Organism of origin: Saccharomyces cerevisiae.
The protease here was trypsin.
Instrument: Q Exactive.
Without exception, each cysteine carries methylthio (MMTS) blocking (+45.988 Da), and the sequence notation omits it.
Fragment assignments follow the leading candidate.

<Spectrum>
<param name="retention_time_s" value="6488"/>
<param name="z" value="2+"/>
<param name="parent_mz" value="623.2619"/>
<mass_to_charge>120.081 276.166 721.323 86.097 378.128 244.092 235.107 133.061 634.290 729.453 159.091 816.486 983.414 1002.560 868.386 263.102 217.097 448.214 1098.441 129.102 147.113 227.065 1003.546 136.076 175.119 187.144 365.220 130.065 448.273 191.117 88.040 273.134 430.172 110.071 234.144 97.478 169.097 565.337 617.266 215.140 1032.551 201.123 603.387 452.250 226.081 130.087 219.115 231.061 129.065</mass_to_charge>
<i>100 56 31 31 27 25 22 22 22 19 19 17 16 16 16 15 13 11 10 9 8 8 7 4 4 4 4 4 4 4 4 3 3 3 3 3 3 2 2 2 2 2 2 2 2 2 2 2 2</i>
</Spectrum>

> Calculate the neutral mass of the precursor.
M = (m/z − 1.00728) × 2 = 1244.509 Da.

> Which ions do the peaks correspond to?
[(175.119, "y1"), (276.166, "y2"), (448.214, "y4"), (634.290, "y5"), (721.323, "y6"), (868.386, "y7"), (983.414, "y8"), (1098.441, "y9"), (263.102, "b2"), (378.128, "b3"), (617.266, "y5-NH3"), (235.107, "a2"), (231.061, "internal DD"), (88.040, "Imm-D"), (120.081, "Imm-F"), (159.091, "Imm-W")]

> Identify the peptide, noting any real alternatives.
  FDDFSWGDTR (0.99)

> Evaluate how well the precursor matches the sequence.
m/z calculated: 623.2622. Resulting error: -0.5 ppm.

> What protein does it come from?
Chitin synthase 3 (CHS3, P29465), residues 1109 to 1118.

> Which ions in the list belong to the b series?
b2 and b3.